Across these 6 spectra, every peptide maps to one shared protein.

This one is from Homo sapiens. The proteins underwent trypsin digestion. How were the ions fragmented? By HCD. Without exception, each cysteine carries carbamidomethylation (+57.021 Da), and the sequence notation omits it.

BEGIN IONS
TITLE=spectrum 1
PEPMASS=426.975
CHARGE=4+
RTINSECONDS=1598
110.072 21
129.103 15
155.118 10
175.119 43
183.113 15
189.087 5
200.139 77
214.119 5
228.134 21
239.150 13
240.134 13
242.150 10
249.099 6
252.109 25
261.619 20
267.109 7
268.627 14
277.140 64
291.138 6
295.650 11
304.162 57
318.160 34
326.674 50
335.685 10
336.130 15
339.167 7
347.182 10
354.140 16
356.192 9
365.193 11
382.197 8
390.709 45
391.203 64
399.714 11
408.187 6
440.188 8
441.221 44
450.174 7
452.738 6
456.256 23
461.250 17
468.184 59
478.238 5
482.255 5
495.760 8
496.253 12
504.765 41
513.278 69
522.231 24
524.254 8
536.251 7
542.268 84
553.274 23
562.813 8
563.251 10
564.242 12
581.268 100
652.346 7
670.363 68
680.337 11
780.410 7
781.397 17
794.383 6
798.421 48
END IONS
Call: SEHNLVNIQKTHER
Estimated confidence: secure
Other contenders: none found
Explained peaks:
y1	175.119
y2	304.162
y3	441.221
y4	542.268
y5	670.363
y5++	335.685
y6	798.421
y6++	399.714
y7++	456.256
y8++	513.278
y9++	562.813
b3	354.140
b4	468.184
b5	581.268
b5++	291.138
b6	680.337
b7	794.383
y4-H2O	524.254
y5-H2O	652.346
y6-H2O	780.410
y6-NH3	781.397
y6-H2O++	390.709
y6-NH3++	391.203
y8-NH3++	504.765
b3-H2O	336.130
b4-H2O	450.174
b5-NH3	564.242
a2	189.087
a4	440.188
a5	553.274
int. NL-CO	200.139
int. VN	214.119
int. NL	228.134
int. IQ	242.150
int. EH-H2O	249.099
int. HN	252.109
int. EH	267.109
int. NIQ	356.192
int. HNL	365.193
int. KTHE	496.253
immonium H	110.072

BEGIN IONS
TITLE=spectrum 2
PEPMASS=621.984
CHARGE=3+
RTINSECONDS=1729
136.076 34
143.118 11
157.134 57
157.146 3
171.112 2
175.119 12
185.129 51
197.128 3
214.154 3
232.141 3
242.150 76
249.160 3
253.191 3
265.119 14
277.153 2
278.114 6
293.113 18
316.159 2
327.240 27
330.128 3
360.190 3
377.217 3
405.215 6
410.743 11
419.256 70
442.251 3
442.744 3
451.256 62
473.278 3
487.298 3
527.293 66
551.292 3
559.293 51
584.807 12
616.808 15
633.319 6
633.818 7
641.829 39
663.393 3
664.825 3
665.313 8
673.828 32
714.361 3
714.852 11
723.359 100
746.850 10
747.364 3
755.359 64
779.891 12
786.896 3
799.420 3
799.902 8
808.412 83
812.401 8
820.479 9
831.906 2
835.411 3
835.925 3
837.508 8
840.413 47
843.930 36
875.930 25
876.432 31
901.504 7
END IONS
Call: IAGLYNDSEPPRKTM(+15.99)R
Estimated confidence: secure
Other contenders: none found
Explained peaks:
y1	175.119
y4	551.292
y7	901.504
y7++	451.256
y9++	559.293
y10++	616.808
y11++	673.828
y12++	755.359
y14++	840.413
y15++	875.930
b2	185.129
b3	242.150
b7	747.364
y4-CH4SO	487.298
y7-CH4SO	837.508
y7-CH4SO++	419.256
y7-H2O++	442.251
y7-NH3++	442.744
y9-CH4SO++	527.293
y10-CH4SO++	584.807
y11-CH4SO++	641.829
y11-H2O++	664.825
y11-NH3++	665.313
y12-CH4SO++	723.359
y12-NH3++	746.850
y14-CH4SO++	808.412
y14-NH3++	831.906
y15-CH4SO++	843.930
a2	157.134
a3	214.154
int. GL-CO	143.118
int. GL	171.112
int. LY-CO	249.160
int. LY	277.153
int. YN	278.114
int. AGLY	405.215
immonium Y	136.076
y15++ M+1	876.432

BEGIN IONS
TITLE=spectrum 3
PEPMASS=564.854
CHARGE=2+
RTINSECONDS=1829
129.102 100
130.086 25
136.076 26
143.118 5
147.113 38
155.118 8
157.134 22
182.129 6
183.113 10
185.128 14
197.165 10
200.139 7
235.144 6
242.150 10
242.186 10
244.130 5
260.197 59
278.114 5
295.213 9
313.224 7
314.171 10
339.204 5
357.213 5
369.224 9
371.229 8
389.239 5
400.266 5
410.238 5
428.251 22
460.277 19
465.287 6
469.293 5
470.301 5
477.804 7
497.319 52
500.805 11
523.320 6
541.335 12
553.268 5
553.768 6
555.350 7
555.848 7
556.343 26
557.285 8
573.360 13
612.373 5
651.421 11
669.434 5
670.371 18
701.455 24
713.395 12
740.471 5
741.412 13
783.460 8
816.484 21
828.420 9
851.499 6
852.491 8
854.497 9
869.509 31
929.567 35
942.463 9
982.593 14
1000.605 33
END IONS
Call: KALDKIAEIK
Estimated confidence: secure
Other contenders: none found
Explained peaks:
y1	147.113
y2	260.197
y3	389.239
y4	460.277
y5	573.360
y6	701.455
y7	816.484
y8	929.567
y8++	465.287
y9	1000.605
y9++	500.805
b2	200.139
b3	313.224
b4	428.251
b5	556.343
b6	669.434
b7	740.471
b8	869.509
b9	982.593
y1-H2O	129.102
y1-NH3	130.086
y2-H2O	242.186
y3-H2O	371.229
y5-H2O	555.350
b2-H2O	182.129
b2-NH3	183.113
b3-H2O	295.213
b4-H2O	410.238
b6-H2O	651.421
b8-H2O	851.499
b8-NH3	852.491
prec-H2O++	555.848
int. AL-CO	157.134
int. AL	185.128
int. DK	244.130
int. IAE	314.171
int. LDK	357.213
int. LDKI	470.301

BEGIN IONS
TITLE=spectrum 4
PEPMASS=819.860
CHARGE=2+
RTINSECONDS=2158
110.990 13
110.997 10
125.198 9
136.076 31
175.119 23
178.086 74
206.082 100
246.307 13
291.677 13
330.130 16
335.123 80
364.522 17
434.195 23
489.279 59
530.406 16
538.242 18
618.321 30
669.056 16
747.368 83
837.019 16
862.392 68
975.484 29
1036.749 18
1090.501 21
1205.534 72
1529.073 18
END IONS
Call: (+42.01)-YEVDDIDEEGKER
Estimated confidence: secure
Other contenders: none found
Explained peaks:
y1	175.119
y4	489.279
y5	618.321
y6	747.368
y7	862.392
y8	975.484
y9	1090.501
y10	1205.534
b1	206.082
b2	335.123
b3	434.195
a1	178.086
int. VDD	330.130
immonium Y	136.076

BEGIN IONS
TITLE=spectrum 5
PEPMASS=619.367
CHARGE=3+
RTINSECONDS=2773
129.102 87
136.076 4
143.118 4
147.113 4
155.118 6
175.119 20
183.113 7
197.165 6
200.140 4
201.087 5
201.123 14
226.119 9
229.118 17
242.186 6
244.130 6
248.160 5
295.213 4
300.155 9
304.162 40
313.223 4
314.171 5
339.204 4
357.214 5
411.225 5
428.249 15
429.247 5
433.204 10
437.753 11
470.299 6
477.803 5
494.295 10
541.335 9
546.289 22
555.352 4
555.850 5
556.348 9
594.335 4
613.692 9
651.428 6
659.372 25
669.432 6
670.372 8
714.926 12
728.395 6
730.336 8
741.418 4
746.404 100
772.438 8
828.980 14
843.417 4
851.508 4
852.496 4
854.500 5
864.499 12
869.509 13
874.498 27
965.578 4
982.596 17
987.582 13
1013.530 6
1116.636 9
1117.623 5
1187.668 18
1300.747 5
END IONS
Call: KALDKIAEIKSLLEER
Estimated confidence: secure
Other contenders: none found
Explained peaks:
y1	175.119
y2	304.162
y3	433.204
y4	546.289
y5	659.372
y6	746.404
y7	874.498
y7++	437.753
y8	987.582
y8++	494.295
y9	1116.636
y10	1187.668
y10++	594.335
y11	1300.747
y12++	714.926
y13++	772.438
y14++	828.980
y15++	864.499
b2	200.140
b3	313.223
b4	428.249
b5	556.348
b6	669.432
b8	869.509
b9	982.596
b10++	555.850
y6-H2O	728.395
b2-NH3	183.113
b3-H2O	295.213
b4-NH3	411.225
prec-NH3+++	613.692
int. AE	201.087
int. SL	201.123
int. LD	229.118
int. KI	242.186
int. DK	244.130
int. ALD	300.155
int. IAE	314.171
int. LDK	357.214
int. LDKI	470.299

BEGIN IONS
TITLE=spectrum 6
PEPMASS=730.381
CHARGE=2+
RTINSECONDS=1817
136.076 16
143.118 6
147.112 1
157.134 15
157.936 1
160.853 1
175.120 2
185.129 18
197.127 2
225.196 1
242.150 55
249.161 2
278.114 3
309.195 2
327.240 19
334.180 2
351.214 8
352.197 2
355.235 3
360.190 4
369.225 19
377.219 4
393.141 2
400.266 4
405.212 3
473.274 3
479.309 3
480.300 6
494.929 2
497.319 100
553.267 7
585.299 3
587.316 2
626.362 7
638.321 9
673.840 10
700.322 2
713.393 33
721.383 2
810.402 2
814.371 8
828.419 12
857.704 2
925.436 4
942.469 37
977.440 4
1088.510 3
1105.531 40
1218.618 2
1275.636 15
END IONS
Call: IAGLYNDSEPPRK
Estimated confidence: secure
Other contenders: none found
Explained peaks:
y1	147.112
y3	400.266
y4	497.319
y5	626.362
y6	713.393
y7	828.419
y8	942.469
y9	1105.531
y9++	553.267
y10	1218.618
y11	1275.636
y11++	638.321
y12++	673.840
b2	185.129
b3	242.150
b4	355.235
y4-H2O	479.309
y4-NH3	480.300
y7-H2O	810.402
y8-NH3	925.436
y9-NH3	1088.510
a2	157.134
a4	327.240
prec-H2O++	721.383
int. YN	278.114
int. PPR	351.214
int. YND	393.141
int. AGLY	405.212
immonium Y	136.076

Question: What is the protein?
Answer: SAGA-associated factor 29 (SGF29, Q96ES7).

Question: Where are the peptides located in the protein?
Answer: SEHNLVNIQKTHER (31-44), KALDKIAEIK (79-88), KALDKIAEIKSLLEER (79-94), IAGLYNDSEPPRK (100-112), IAGLYNDSEPPRKTMR (100-115), YEVDDIDEEGKER (190-202).

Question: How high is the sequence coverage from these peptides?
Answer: Of 293 residues, they cover 59 (20%).